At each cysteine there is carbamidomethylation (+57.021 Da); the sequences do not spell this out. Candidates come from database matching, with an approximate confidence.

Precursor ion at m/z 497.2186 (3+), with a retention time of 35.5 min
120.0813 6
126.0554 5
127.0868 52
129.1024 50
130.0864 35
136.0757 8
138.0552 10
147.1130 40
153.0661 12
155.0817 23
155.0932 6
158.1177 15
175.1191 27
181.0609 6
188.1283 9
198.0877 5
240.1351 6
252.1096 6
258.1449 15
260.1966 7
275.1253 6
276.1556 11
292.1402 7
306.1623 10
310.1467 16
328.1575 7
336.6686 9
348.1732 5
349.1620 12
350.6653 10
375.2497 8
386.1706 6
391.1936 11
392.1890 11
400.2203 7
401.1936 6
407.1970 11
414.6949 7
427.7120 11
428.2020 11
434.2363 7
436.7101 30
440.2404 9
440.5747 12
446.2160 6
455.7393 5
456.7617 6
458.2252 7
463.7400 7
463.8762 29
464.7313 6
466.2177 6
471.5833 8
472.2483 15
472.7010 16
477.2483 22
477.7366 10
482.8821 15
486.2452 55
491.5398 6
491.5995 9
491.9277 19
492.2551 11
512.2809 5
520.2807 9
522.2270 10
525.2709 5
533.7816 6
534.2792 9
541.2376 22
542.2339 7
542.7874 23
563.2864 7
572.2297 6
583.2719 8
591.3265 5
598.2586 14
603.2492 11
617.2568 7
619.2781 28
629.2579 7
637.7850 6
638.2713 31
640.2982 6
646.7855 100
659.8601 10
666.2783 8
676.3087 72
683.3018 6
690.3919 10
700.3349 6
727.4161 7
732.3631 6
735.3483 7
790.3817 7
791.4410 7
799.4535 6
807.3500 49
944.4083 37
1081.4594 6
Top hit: [Carbamyl]-GPPNHHMGPMSER - confident, 99%
Modified residues: carbamylation on the N-terminus
Elemental formula: C60H92N22O19S2
Monoisotopic mass: 1488.6351 Da
Mass error: -0.7 ppm
Matched intensity: 33%
Source protein: pre-mRNA 3' end processing protein WDR33 (WDR33, Q9C0J8)
Location: 961-973
Observed mass: 1488.634 Da
Stretches of unproven order: P9-M10, S11-E12
Assigned peaks:
175.1191 y(1)
198.0877 b(2)
310.1467 y(5) 2+
349.1620 internal PNH
391.1936 y(3)
446.2160 internal PPNH
463.8762 y(12) 3+
491.5398 prec-NH3 3+
541.2376 y(9) 2+
583.2719 internal PPNHH
598.2586 y(10) 2+
637.7850 y(11)-H2O 2+
638.2713 y(11)-NH3 2+
646.7855 y(11) 2+
666.2783 b(6)-NH3
676.3087 y(6)
683.3018 b(6)
807.3500 y(7)
944.4083 y(8)
1081.4594 y(9)

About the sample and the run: The sample was prepared from Homo sapiens. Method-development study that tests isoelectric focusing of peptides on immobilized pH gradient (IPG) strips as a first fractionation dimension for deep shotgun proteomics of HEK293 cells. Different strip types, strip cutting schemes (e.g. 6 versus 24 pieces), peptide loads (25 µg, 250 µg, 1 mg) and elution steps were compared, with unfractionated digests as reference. Sample details: run type: fraction series; strain: HEK293; material: cells; dose: 250 µg peptide; fraction: 05. Proteins were cut into peptides with trypsin. Precursors were fragmented using HCD.